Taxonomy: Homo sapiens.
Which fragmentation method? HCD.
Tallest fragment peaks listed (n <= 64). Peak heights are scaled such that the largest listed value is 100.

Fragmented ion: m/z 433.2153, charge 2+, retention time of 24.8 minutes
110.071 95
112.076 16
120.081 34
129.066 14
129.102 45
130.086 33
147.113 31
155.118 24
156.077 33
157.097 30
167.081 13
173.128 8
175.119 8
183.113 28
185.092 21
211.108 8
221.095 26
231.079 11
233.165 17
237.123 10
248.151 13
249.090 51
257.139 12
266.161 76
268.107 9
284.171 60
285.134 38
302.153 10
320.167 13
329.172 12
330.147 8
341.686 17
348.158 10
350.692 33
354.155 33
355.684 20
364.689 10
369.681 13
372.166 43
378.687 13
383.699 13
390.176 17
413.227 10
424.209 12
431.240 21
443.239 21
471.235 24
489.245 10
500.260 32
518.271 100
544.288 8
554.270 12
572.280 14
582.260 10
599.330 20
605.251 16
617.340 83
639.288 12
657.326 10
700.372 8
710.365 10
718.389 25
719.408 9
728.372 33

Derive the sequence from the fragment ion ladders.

The 2+ precursor ion, m/z 433.2153, has neutral mass 864.416 Da.

Reading from the C-terminal end, the y series starts at water plus a proton (19.018):
y1 147.113: +128.095 = K
y2 284.171: +137.058 = H
y3 431.240: +147.069 = F
y4 518.271: +87.031 = S
y5 617.340: +99.069 = V
y6 718.389: +101.049 = T
Difference between MH+ and the last y ion: 147.03 = M(+15.99)

Series: b; read from: N-terminus; start: a proton (1.007):
b2 249.090: +248.083 = tentatively M(+15.99) + T, order unknown
b3 348.158: +99.068 = V
b5 582.260: +234.102 = tentatively A + Y, or F + S, or H + P, order unknown
End of the b ladder to MH+ - H2O: 265.15 = tentatively H + K, order unknown

Peptide: M[+15.9949]TVSFHK | calculated mass: 864.416 Da.

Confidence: 0.99
Assigned peaks: [(110.07, "Imm-H"), (120.08, "Imm-F"), (129.10, "y1-H2O"), (130.09, "y1-NH3"), (147.11, "y1"), (185.09, "b2-CH4SO"), (221.10, "a2"), (231.08, "b2-H2O"), (249.09, "b2"), (257.14, "int(FH-CO)"), (266.16, "y2-H2O"), (284.17, "y2"), (285.13, "int(FH)"), (320.17, "a3"), (330.15, "b3-H2O"), (348.16, "b3"), (350.69, "y6-H2O^2"), (354.16, "int(SFH-H2O)"), (372.17, "int(SFH)"), (413.23, "y3-H2O"), (424.21, "parent-H2O^2"), (431.24, "y3"), (471.24, "int(VSFH)"), (500.26, "y4-H2O"), (518.27, "y4"), (582.26, "b5"), (599.33, "y5-H2O"), (617.34, "y5"), (700.37, "y6-H2O"), (718.39, "y6")]